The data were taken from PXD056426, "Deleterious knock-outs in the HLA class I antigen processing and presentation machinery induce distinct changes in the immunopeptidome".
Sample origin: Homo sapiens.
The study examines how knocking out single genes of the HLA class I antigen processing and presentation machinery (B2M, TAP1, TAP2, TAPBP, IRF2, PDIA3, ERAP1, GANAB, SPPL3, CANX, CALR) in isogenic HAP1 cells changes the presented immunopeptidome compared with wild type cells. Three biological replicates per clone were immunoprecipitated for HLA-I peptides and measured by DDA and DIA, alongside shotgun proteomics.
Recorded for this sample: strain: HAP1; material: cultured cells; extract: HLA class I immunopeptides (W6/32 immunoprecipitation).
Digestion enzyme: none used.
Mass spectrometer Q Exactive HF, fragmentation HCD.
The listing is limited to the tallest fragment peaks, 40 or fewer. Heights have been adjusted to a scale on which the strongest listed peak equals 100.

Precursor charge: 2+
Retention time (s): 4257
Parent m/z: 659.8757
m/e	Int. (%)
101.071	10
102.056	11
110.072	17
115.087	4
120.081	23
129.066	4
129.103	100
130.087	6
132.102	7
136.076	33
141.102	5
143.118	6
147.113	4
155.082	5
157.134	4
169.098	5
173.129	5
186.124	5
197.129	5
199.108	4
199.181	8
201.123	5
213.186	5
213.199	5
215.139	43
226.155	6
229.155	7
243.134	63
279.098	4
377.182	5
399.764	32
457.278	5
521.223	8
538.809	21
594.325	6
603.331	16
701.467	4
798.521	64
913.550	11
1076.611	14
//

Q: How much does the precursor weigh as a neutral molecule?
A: Evaluating 2 × (m/z − 1.00728) gives 1317.737 Da.

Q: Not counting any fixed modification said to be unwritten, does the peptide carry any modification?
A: Modifications to report: none.

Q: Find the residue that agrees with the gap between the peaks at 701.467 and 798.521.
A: The residue mass of proline (P) is 97.053, which matches the gap of 97.054.

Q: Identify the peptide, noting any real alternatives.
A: LEYDPAKRITL
Confidence: 99%

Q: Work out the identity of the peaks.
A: y1+ 132.102 | y6+ 701.467 | y7+ 798.521 | y7++ 399.764 | y8+ 913.550 | y8++ 457.278 | y9+ 1076.611 | y9++ 538.809 | y10++ 603.331 | b2+ 243.134 | b4+ 521.223 | b10++ 594.325 | a2+ 215.139 | internal-PA-CO 141.102 | internal-PA 169.098 | internal-YD 279.098 | E immonium 102.056 | Y immonium 136.076

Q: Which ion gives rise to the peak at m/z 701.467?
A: Ion: y6+. m/z: 701.467. Corresponds to the last 6 residues (AKRITL), charge 1+.